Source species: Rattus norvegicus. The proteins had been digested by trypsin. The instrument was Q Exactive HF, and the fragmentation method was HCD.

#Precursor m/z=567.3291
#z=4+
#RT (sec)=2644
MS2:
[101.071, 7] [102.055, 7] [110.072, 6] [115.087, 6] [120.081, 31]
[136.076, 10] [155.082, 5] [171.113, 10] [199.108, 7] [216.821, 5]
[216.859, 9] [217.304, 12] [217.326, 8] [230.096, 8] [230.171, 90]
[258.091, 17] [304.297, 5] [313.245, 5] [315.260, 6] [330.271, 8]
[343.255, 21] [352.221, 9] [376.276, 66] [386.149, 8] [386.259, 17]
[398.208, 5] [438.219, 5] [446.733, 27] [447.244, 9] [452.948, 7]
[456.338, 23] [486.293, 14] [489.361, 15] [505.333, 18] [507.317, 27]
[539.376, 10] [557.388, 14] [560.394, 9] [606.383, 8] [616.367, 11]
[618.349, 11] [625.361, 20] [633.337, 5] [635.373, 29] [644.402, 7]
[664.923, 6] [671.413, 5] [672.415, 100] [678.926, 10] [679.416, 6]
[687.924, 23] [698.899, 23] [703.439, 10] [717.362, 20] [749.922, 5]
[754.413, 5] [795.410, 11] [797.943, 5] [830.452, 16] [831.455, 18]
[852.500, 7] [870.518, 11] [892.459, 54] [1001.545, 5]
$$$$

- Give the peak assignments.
  672.415 -> b4, 230.171 -> tag ion, 376.276 -> y1, 892.459 -> y5, 120.081 -> immonium F, 635.373 -> y3, 507.317 -> y2, 446.733 -> y5(2+), 456.338 -> b2, 687.924 -> b8(2+), 698.899 -> y7(2+), 343.255 -> b1, 625.361 -> y6(2+), 505.333 -> FK(+229.16) internal, 258.091 -> PC(+57.02) internal, 557.388 -> b3, 618.349 -> y3-NH3, 870.518 -> b6, 795.410 -> y4, 678.926 -> b8-H2O(2+), 703.439 -> PTFK(+229.16) internal, 171.113 -> PT-CO internal, 539.376 -> b3-H2O, 230.096 -> PC(+57.02)-CO internal, 386.149 -> PC(+57.02)Q internal, 606.383 -> TFK(+229.16) internal, 852.500 -> b6-H2O, 101.071 -> immonium Q, 199.108 -> PT internal, 679.416 -> b8-NH3(2+), 315.260 -> a1, 797.943 -> y9(2+), 398.208 -> y4(2+), 438.219 -> y5-NH3(2+)

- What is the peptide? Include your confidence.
  (+229.16)-LITDPTFK(+229.16)PC(+57.02)QMK(+229.16) (0.99)

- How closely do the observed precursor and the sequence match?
  The m/z calculates to 567.3281, so the error is +1.7 ppm.

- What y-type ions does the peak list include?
  y1, y2, y3, y4, y5, y6, y7 and y9.

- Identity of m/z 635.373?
  The ion observed at m/z 635.373 is y3. It represents the last 3 residues (QMK), charge 1+.